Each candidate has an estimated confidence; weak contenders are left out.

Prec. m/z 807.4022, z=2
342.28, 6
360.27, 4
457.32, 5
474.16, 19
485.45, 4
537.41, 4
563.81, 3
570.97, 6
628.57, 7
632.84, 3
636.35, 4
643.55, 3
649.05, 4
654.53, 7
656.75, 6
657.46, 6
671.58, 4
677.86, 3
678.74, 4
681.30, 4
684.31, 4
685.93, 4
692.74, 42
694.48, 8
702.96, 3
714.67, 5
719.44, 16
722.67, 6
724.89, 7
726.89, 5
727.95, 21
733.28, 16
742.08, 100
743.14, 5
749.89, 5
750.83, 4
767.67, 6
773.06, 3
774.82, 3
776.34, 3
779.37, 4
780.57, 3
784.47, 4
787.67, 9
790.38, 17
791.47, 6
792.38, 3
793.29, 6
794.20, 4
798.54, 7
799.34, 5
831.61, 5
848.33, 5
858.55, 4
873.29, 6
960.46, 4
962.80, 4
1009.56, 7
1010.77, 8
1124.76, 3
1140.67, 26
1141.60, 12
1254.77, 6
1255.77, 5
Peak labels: b3-H2O (342.28), b3 (360.27), b4-NH3 (457.32), b4 (474.16), y6-H2O (636.35), y6 (654.53), b12 2+ or y12-H2O 2+ (692.74), b13 2+ (742.08), y7 (767.67), b8 (960.46), y10 (1140.67), y10 13C (1141.60), y11 (1254.77), y11 13C (1255.77)
Top hit: DPFNPFELTNHAVL - confident
Modifications: none | Chemical formula: C75H108N18O22 | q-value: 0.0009 | Organism: Homo sapiens | Precursor neutral mass: 1612.790 Da | Peptide ends: one end was not made by the enzyme

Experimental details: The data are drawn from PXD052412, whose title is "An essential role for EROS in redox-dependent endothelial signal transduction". The origin of the sample is Homo sapiens. Sample details: strain: HUVEC; material: cells. The protease used was trypsin. How were the spectra acquired? On LTQ Orbitrap Elite, using CID. Fragments were measured at unit resolution, so match them within 0.5 m/z.